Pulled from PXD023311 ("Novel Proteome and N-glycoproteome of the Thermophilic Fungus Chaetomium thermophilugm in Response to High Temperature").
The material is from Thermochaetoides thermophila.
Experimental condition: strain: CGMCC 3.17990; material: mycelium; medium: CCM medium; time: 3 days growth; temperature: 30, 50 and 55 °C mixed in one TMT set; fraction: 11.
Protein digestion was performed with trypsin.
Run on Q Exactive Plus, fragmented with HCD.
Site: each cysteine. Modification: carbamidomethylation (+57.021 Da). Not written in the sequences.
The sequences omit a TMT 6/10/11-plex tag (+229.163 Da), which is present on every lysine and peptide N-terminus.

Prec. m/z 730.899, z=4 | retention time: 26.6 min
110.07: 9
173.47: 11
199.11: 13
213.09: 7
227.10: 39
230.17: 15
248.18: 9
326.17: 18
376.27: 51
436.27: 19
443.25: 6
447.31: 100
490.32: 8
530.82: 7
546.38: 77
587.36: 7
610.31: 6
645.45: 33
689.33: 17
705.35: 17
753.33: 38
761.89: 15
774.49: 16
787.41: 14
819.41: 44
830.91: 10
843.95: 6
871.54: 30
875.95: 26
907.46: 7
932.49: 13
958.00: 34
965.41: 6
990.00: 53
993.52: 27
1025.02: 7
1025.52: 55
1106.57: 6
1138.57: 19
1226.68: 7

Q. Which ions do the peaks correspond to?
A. 376.27: y1+, 447.31: y2+, 546.38: y3+, 645.45: y4+, 774.49: y5+, 871.54: y6+, 436.27: y6++, 753.33: b5+, 965.41: b7+, 705.35: b9++, 761.89: b10++, 819.41: b11++, 875.95: b12++, 932.49: b13++, 990.00: b14++, 1025.52: b15++, 1138.57: b17++, 689.33: b5-CH4SO+, 199.11: internal PE-CO, 213.09: internal DP, 227.10: internal PE, 326.17: internal PEV, 230.17: tag ion

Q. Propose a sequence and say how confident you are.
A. M(ox)SSSDPDSKIDLLDAPEVVAK
Reliability: 0.99
Could also be: nothing close

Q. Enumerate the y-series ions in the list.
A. y1, y2, y3, y4, y5 and y6.

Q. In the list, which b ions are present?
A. b5, b7, b9, b10, b11, b12, b13, b14, b15 and b17.

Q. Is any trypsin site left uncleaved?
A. Missed cleavage count: 1; located after K9.

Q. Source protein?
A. Tyrosine--tRNA ligase (CTHT_0045260, G0S9B8, Chaetomium thermophilum), residues 223 to 243.